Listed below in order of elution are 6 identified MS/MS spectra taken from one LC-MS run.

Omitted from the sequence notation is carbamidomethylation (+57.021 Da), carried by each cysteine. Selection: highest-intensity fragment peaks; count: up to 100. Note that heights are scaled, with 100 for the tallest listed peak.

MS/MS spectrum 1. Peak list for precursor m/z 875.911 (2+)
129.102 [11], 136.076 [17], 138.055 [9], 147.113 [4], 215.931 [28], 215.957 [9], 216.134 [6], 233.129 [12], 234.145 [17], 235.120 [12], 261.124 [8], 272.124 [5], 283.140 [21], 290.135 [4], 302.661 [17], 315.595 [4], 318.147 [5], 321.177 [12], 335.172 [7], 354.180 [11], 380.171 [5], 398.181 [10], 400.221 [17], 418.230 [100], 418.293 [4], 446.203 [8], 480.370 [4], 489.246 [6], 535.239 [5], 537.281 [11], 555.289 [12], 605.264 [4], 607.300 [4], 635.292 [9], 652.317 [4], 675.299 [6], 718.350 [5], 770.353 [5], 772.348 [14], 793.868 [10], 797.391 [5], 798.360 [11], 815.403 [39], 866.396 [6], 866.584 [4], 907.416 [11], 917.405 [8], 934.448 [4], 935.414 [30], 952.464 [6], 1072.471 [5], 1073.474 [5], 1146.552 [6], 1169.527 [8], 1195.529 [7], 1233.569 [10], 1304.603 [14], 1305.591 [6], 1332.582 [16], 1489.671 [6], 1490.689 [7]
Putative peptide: YPGQASGHHPYHPSSK selected as M+1 (99%)
Fragment assignments: y1 (147.11), y2 (234.15), y3 (321.18), y4 (418.23), y5 (555.29), y6 (718.35), y7 (815.40), y8 (952.46), y10 (1146.55), y11 (1233.57), y12 (1304.60), y14 (1489.67), y15^2 (793.87), b2 (261.12), b3 (318.15), b4 (446.20), b8 (798.36), b9 (935.41), b11 (1195.53), b12 (1332.58), y1-H2O (129.10), y2-H2O (216.13), y4-H2O (400.22), y5-H2O (537.28), y7-H2O (797.39), y8-H2O (934.45), b9-H2O (917.41), a2 (233.13), a8 (770.35), a9 (907.42), precursor-H2O^2 (866.40), int(HP) (235.12), int(PSS) (272.12), int(PGQ) (283.14), int(PGQA) (354.18), int(HPY) (398.18), int(HHPY) (535.24), Y immonium (136.08)

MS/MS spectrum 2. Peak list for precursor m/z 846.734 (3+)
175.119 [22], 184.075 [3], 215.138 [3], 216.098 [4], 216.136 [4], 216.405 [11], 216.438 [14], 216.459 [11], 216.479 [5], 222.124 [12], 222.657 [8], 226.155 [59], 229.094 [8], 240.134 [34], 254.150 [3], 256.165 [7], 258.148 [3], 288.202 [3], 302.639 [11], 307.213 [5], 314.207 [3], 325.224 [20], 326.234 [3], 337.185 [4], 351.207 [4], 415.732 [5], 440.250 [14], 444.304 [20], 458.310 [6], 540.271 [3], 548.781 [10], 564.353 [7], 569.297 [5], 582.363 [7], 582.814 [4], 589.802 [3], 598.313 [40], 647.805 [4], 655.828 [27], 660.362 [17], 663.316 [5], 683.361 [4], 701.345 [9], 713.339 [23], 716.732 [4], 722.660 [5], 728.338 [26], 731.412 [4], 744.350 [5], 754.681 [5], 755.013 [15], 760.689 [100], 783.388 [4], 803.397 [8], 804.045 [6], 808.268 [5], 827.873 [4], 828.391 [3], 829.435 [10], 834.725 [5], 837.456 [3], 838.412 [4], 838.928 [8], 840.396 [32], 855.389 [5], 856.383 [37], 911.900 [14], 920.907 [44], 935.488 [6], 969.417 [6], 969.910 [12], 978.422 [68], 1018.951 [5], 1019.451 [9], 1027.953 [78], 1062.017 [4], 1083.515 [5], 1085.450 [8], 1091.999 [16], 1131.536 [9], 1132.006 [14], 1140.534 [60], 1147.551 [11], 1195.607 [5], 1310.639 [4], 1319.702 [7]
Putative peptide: EKPKVDEGNDDDVHEEAADRLR selected as M+1 (99%)
Fragment assignments: y1 (175.12), y2 (288.20), y3 (444.30), y3^2 (222.66), y6^2 (351.21), y7^2 (415.73), y9^2 (548.78), y10 (1195.61), y10^2 (598.31), y11 (1310.64), y11^2 (655.83), y12^2 (713.34), y14^2 (827.87), y15^2 (856.38), y16^2 (920.91), y17^2 (978.42), y18^2 (1027.95), y19^2 (1092.00), y19^3 (728.34), y20^2 (1140.53), y20^3 (760.69), b2 (258.15), b5 (582.36), y9-NH3^2 (540.27), y10-NH3^2 (589.80), y16-H2O^2 (911.90), y17-H2O^2 (969.42), y17-NH3^2 (969.91), y18-H2O^2 (1018.95), y18-NH3^2 (1019.45), y20-H2O^2 (1131.54), y20-NH3^2 (1132.01), b2-H2O (240.13), b3-H2O (337.19), b5-H2O (564.35), precursor-H2O^3 (840.40), int(KP) (226.16), int(PKV) (325.22), int(PKVD) (440.25), int(PKVDE) (569.30)

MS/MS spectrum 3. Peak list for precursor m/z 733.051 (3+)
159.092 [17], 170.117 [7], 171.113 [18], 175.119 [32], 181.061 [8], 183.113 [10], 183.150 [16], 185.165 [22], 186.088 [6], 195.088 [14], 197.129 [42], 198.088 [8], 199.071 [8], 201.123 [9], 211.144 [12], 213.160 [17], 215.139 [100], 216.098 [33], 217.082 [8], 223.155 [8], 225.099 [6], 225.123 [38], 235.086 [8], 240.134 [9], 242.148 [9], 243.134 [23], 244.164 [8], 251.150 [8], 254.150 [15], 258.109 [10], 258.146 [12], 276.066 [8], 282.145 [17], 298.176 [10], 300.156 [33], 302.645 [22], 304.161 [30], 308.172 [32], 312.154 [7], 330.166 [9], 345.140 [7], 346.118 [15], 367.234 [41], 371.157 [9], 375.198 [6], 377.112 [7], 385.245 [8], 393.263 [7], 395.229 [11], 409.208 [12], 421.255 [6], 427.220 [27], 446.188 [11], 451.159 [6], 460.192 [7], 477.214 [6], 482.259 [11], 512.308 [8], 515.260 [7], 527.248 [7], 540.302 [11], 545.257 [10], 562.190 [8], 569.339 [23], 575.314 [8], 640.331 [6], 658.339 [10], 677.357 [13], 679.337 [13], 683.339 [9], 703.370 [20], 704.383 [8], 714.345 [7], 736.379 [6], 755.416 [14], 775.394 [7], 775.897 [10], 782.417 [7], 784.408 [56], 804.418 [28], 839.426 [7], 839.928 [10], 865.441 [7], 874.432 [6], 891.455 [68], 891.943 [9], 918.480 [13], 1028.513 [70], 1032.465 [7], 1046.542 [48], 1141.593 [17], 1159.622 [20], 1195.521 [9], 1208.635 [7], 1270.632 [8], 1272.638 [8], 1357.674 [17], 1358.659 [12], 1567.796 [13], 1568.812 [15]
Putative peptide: EIGISQPLSEIHSTGASLAER selected as M+2 (99%)
Fragment assignments: y1 (175.12), y2 (304.16), y3 (375.20), y5 (575.31), y7 (703.37), y8 (804.42), y9 (891.46), y10 (1028.51), y11 (1141.59), y12 (1270.63), y13 (1357.67), y13^2 (679.34), y15 (1567.80), y15^2 (784.41), y17^2 (891.94), b2 (243.13), b3 (300.16), b15^2 (775.39), y9-NH3 (874.43), y15-NH3^2 (775.90), y16-H2O^2 (839.43), y16-NH3^2 (839.93), b2-H2O (225.12), b3-H2O (282.15), b4-H2O (395.23), b5-H2O (482.26), a2 (215.14), int(IG) (171.11), int(IS-H2O) (183.11), int(PL-CO) (183.15), int(SQ-H2O) (198.09), int(SE-H2O) (199.07), int(IS) (201.12), int(PL) (211.14), int(SQ) (216.10), int(SE) (217.08), int(IH-CO) (223.16), int(HS) (225.10), int(GIS-H2O) (240.13), int(IH) (251.15), int(GIS) (258.15), int(PLS) (298.18), int(LSE-H2O) (312.15), int(LSE) (330.17), int(PLSE) (427.22), int(PLSEI) (540.30), int(PLSEIH) (677.36), y15+i (1568.81)

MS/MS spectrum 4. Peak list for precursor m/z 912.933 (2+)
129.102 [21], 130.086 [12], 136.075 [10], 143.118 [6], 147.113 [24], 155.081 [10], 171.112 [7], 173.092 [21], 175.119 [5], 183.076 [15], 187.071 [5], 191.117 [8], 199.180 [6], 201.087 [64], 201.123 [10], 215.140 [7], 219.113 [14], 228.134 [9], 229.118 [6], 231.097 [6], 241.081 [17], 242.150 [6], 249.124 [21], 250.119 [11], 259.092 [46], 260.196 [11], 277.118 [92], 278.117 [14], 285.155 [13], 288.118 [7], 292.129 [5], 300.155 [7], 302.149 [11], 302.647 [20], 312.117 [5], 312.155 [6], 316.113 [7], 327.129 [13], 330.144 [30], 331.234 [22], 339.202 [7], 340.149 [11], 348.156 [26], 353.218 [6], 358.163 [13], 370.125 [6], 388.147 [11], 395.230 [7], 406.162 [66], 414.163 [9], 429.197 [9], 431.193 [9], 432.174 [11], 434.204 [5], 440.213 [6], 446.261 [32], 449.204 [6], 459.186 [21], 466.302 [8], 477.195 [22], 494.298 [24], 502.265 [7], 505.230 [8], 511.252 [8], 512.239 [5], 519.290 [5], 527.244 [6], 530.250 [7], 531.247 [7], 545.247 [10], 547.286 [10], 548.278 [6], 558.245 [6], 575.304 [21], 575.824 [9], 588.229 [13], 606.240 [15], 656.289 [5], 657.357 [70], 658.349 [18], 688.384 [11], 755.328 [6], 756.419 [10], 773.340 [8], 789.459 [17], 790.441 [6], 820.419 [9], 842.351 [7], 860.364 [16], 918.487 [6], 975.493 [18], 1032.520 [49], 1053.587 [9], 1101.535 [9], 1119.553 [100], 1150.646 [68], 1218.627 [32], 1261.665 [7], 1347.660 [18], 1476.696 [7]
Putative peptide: EAFEEVSGGETLEDAIK selected as M+1 (99%)
Fragment assignments: y1 (147.11), y2 (260.20), y3 (331.23), y4 (446.26), y5 (575.30), y6 (688.38), y8 (918.49), y9 (975.49), y10 (1032.52), y11 (1119.55), y12 (1218.63), y13 (1347.66), y14 (1476.70), b2 (201.09), b3 (348.16), b4 (477.20), b5 (606.24), y1-H2O (129.10), y1-NH3 (130.09), y11-H2O (1101.54), b2-H2O (183.08), b3-H2O (330.14), b4-H2O (459.19), b5-H2O (588.23), a2 (173.09), a4 (449.20), int(GET) (288.12), int(DAI) (300.16), int(EDA) (316.11), int(EEV-H2O) (340.15), int(EEV) (358.16), int(FEE) (406.16), int(LEDA) (429.20), int(FEEV) (505.23)

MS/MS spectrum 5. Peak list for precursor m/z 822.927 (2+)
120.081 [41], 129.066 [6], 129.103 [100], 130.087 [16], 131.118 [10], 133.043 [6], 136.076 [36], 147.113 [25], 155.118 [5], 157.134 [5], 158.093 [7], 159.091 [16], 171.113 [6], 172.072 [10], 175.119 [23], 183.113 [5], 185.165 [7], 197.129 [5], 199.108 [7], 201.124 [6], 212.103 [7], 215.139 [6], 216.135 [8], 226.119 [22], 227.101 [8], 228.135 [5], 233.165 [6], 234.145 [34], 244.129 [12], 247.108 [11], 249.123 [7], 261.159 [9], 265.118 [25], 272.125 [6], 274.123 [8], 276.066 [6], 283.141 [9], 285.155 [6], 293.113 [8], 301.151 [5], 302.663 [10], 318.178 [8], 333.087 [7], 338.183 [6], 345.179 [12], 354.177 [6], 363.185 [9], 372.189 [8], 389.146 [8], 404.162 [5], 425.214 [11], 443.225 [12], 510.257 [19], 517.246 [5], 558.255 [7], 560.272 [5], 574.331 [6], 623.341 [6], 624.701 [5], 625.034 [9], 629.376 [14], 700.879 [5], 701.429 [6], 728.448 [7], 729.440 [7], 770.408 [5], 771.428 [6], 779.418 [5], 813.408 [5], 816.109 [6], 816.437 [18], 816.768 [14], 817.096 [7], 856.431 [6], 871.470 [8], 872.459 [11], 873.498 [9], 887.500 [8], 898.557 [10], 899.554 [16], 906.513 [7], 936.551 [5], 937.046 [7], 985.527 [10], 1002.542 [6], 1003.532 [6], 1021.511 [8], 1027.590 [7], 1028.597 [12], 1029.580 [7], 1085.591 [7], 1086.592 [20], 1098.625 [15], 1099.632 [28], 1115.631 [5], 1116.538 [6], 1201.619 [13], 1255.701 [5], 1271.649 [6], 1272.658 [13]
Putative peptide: AGDKADTITFLFESK selected as M+2 (99%)
Fragment assignments: y1 (147.11), y2 (234.15), y3 (363.19), y4 (510.26), y5 (623.34), y6 (770.41), y9 (1085.59), y11 (1271.65), b2 (129.07), b4 (372.19), b5 (443.23), b6 (558.26), y1-H2O (129.10), y1-NH3 (130.09), y2-H2O (216.14), y3-H2O (345.18), b4-H2O (354.18), b5-H2O (425.21), precursor-NH3^2 (813.41), int(GDK) (301.15), F immonium (120.08), y9+i (1086.59), y11+i (1272.66)

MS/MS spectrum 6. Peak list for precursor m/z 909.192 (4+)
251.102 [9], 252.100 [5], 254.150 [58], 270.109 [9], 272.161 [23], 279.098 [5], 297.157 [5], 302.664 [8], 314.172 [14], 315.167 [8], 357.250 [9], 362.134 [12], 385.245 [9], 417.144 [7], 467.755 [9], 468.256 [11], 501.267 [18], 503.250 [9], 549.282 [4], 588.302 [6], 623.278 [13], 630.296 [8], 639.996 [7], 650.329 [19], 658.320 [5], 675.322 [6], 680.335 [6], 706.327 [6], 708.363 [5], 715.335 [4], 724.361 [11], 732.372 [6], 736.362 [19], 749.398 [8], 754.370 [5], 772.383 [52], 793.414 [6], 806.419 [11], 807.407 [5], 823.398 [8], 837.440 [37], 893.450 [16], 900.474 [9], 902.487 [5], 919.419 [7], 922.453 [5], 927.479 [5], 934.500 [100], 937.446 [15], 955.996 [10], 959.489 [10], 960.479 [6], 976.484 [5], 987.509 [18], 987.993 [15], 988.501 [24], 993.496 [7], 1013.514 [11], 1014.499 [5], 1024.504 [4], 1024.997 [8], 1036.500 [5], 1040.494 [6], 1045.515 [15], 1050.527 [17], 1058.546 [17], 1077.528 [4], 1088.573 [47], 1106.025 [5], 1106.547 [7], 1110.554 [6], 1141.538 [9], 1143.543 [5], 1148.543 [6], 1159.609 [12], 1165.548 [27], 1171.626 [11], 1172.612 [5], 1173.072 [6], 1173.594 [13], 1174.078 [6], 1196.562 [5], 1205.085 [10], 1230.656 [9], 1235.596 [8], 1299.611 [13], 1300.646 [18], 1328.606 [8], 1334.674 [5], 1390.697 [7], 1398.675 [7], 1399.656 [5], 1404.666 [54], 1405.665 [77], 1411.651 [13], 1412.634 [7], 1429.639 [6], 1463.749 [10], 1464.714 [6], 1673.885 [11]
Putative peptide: GDAEIHISNIDYTIDGPM[Oxidation]PLYELASKPSSPQEK selected as M+2 (99%)
Fragment assignments: y4 (501.27), y5 (588.30), y6 (675.32), y7 (772.38), y8 (900.47), y9 (987.51), y10 (1058.55), y11 (1171.63), y13 (1463.75), y13^2 (732.37), y15 (1673.89), y15^2 (837.44), y17^2 (959.49), y17^3 (640.00), y18^2 (987.99), y19^2 (1045.52), b6 (623.28), b7 (736.36), b8 (823.40), b9 (937.45), b10 (1050.53), b11 (1165.55), b12 (1328.61), b13 (1429.64), b13^2 (715.34), y7-H2O (754.37), y17-CH4SO^2 (927.48), y18-CH4SO^2 (956.00), y19-CH4SO^2 (1013.51), y19-H2O^2 (1036.50), b9-H2O (919.42), b11-NH3 (1148.54), b13-H2O (1411.65), b13-NH3 (1412.63), b13-H2O^2 (706.33), a7 (708.36), int(LAS-H2O) (254.15), int(DGP) (270.11), int(LAS) (272.16), int(ISN-H2O) (297.16), int(AEI) (314.17), int(ISN) (315.17), int(DGPM[Oxidation]) (417.14), int(PLYE) (503.25), y18^2+i (988.50)

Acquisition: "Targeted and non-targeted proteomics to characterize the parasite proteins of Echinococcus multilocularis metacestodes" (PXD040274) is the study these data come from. The material is from Echinococcus multilocularis. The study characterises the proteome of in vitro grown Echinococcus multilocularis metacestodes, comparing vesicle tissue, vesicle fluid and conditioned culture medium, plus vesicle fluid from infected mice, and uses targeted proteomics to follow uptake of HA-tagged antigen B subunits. Experimental condition: material: metacestode vesicle tissue; method: nanoLC C18, Q Exactive, data-dependent label-free. Enzyme used for proteolysis: trypsin. The fragments were produced by HCD.